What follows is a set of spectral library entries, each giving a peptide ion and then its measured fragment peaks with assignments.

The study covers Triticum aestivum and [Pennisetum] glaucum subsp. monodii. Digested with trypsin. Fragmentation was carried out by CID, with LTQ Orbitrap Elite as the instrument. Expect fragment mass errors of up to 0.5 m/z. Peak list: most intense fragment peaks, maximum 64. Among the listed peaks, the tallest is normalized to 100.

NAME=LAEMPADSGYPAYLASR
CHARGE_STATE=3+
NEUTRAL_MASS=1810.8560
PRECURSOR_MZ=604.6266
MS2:
picco 314.10 int. 5.49 b3; picco 333.11 int. 7.58 y3; picco 389.16 int. 100.00 y7(2+); picco 389.97 int. 48.66; picco 391.24 int. 8.30; picco 416.22 int. 5.74; picco 427.44 int. 9.03; picco 437.14 int. 5.69; picco 445.30 int. 8.54 b4; picco 446.20 int. 14.98 y4
picco 470.52 int. 6.57; picco 473.24 int. 6.56; picco 487.92 int. 10.76; picco 489.29 int. 7.70; picco 490.27 int. 6.89; picco 495.28 int. 8.30; picco 496.66 int. 5.45; picco 503.39 int. 5.78; picco 504.29 int. 8.39; picco 510.21 int. 7.55
picco 518.14 int. 15.09 b10(2+); picco 529.13 int. 7.79; picco 533.33 int. 7.12; picco 538.45 int. 9.12; picco 542.23 int. 6.42 b5; picco 543.09 int. 8.81 y10(2+); picco 550.54 int. 7.29; picco 551.37 int. 6.62; picco 552.26 int. 9.28; picco 560.75 int. 9.05
picco 563.57 int. 6.70; picco 566.42 int. 5.96; picco 567.37 int. 6.54; picco 571.44 int. 6.29; picco 572.54 int. 11.15; picco 573.61 int. 11.68; picco 574.85 int. 5.45; picco 576.32 int. 6.25; picco 609.34 int. 24.12 y5; picco 637.33 int. 9.81
picco 638.48 int. 6.63; picco 650.67 int. 8.64; picco 670.24 int. 7.90; picco 679.41 int. 6.36; picco 680.41 int. 15.15 y6; picco 683.75 int. 12.63 b13(2+); picco 684.64 int. 40.14 y13(2+); picco 728.42 int. 7.59 b7; picco 740.33 int. 11.25 b14(2+); picco 750.01 int. 17.19 y14(2+)
picco 759.34 int. 5.47 y7-H2O; picco 776.09 int. 19.85 b15(2+); picco 777.42 int. 86.82 y7; picco 778.37 int. 24.21 y7 isotope; picco 784.48 int. 5.83; picco 814.21 int. 6.17; picco 841.58 int. 6.27; picco 842.47 int. 5.58; picco 872.37 int. 40.31 b9; picco 873.32 int. 9.78 b9 isotope
picco 1004.46 int. 10.52; picco 1035.35 int. 30.03 b10; picco 1036.31 int. 15.87 b10 isotope; picco 1203.49 int. 6.45 b12
$$$$
Conf.: very high, 99%

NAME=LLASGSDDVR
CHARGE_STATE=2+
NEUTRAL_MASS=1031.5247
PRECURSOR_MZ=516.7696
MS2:
picco 171.05 int. 6.22; picco 175.06 int. 21.45 y1; picco 199.08 int. 35.52 a2; picco 201.07 int. 12.13; picco 227.14 int. 35.33 b2; picco 228.06 int. 6.28; picco 229.01 int. 8.40; picco 249.08 int. 6.25; picco 271.15 int. 11.09; picco 272.13 int. 8.44
picco 274.14 int. 22.41 y2; picco 288.14 int. 7.00; picco 298.21 int. 10.50 b3; picco 300.15 int. 9.27; picco 366.36 int. 6.85; picco 367.13 int. 6.47; picco 383.24 int. 5.67; picco 384.17 int. 10.58; picco 385.32 int. 10.78 b4; picco 386.34 int. 8.94
picco 394.61 int. 12.21; picco 401.35 int. 94.97; picco 402.33 int. 23.05; picco 403.47 int. 6.30; picco 413.25 int. 11.16; picco 416.33 int. 6.52; picco 418.31 int. 9.35; picco 422.11 int. 5.95; picco 429.33 int. 11.80; picco 451.18 int. 7.32
picco 456.30 int. 13.87; picco 457.79 int. 9.06; picco 459.37 int. 12.98; picco 465.43 int. 8.14; picco 473.27 int. 8.17; picco 474.37 int. 17.81; picco 481.36 int. 8.91; picco 482.34 int. 5.71; picco 484.40 int. 5.71; picco 485.93 int. 19.06
picco 489.42 int. 21.34; picco 490.43 int. 8.25; picco 533.76 int. 6.52; picco 560.43 int. 23.49; picco 591.33 int. 8.48 y5; picco 618.40 int. 18.10; picco 619.44 int. 7.54; picco 622.30 int. 8.25; picco 634.53 int. 6.98; picco 648.39 int. 33.72 y6
picco 649.55 int. 6.01 y6 isotope; picco 659.52 int. 7.42; picco 731.48 int. 8.77; picco 735.44 int. 43.12 y7; picco 736.45 int. 12.16 y7 isotope; picco 741.49 int. 6.56 b8-H2O; picco 759.51 int. 9.32 b8; picco 762.69 int. 6.31; picco 785.43 int. 21.75; picco 788.54 int. 9.74
picco 806.45 int. 100.00 y8; picco 807.47 int. 27.39 y8 isotope; picco 860.52 int. 9.22; picco 861.53 int. 5.98
$$$$
Conf.: very high, 99%

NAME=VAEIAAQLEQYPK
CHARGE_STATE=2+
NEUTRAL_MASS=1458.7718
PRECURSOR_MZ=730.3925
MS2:
picco 244.26 int. 20.10 y2; picco 385.14 int. 20.37; picco 407.27 int. 57.37 y3; picco 413.29 int. 16.96 b4; picco 442.37 int. 19.85; picco 456.39 int. 14.42 a5; picco 484.33 int. 32.28 b5; picco 517.42 int. 19.80 y4-H2O; picco 535.32 int. 35.45 y4; picco 555.40 int. 20.97 b6
picco 572.44 int. 14.77; picco 583.43 int. 15.77; picco 584.14 int. 21.01; picco 592.59 int. 28.15; picco 593.46 int. 87.89; picco 599.40 int. 17.81; picco 604.21 int. 17.66; picco 607.24 int. 16.10; picco 615.67 int. 15.27; picco 625.56 int. 23.44
picco 627.77 int. 15.19; picco 629.05 int. 75.15; picco 636.96 int. 24.50; picco 641.28 int. 24.65; picco 645.35 int. 18.84 y11(2+); picco 646.14 int. 20.25; picco 659.07 int. 16.86; picco 664.40 int. 85.45 y5; picco 665.41 int. 19.74; picco 677.51 int. 18.54
picco 683.50 int. 33.89 b7; picco 686.47 int. 27.20; picco 687.34 int. 24.30; picco 689.30 int. 21.08; picco 694.48 int. 20.97; picco 696.76 int. 49.71; picco 698.00 int. 17.36; picco 700.54 int. 23.06; picco 702.53 int. 14.77; picco 747.85 int. 18.46
picco 750.39 int. 32.98; picco 760.58 int. 16.13; picco 777.55 int. 66.16 y6; picco 778.53 int. 15.14; picco 782.36 int. 16.24; picco 796.57 int. 40.65 b8; picco 800.11 int. 28.25; picco 836.48 int. 24.16; picco 842.33 int. 17.76; picco 858.40 int. 16.19
picco 888.37 int. 16.21; picco 905.54 int. 72.51 y7; picco 906.70 int. 17.44 y7 isotope; picco 925.71 int. 33.25; picco 976.56 int. 100.00 y8; picco 977.73 int. 35.08 y8 isotope; picco 1030.64 int. 16.49; picco 1047.58 int. 69.48 y9; picco 1048.59 int. 23.32 y9 isotope; picco 1053.59 int. 45.90 b10
picco 1054.59 int. 32.47 b10 isotope; picco 1160.82 int. 17.00 y10; picco 1216.71 int. 57.52 b11; picco 1217.74 int. 19.69 b11 isotope
$$$$
Conf.: very high, 99%